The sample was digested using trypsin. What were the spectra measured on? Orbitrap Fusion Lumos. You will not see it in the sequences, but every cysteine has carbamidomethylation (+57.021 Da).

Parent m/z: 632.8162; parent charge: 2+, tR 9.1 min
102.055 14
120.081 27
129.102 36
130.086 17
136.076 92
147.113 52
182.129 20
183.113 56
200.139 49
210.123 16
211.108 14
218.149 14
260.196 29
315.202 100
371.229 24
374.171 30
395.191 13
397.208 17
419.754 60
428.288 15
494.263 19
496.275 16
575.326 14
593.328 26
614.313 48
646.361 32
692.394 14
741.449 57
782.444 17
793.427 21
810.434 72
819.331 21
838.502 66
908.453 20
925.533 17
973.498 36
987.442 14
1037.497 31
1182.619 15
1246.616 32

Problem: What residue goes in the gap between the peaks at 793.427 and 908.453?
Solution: Subtraction gives 115.026, which matches the residue mass of aspartate (D) (115.027).

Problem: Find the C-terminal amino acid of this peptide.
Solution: K = lysine.

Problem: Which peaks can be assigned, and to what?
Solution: 147.113 y1, 218.149 y2, 315.202 y3, 428.288 y4, 575.326 y5, 646.361 y6, 793.427 y7, 908.453 y8, 1037.497 y9, 129.102 y1-H2O, 130.086 y1-NH3, 973.498 y9-CH4SO, 210.123 b2-H2O, 211.108 b2-NH3, 819.331 b7-H2O, 200.139 a2, 102.055 imm E, 120.081 imm F

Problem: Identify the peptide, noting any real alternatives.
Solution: QVEDFAM(+15.99)IPAK 99%

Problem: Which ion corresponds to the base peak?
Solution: The ion y3 accounts for m/z 315.202: the last 3 residues (PAK), charge 1+.

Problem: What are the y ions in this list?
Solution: y1, y2, y3, y4, y5, y6, y7, y8 and y9.

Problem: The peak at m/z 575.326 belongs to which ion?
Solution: For m/z 575.326, the assignment is y5: the last 5 residues (MIPAK), charge 1+.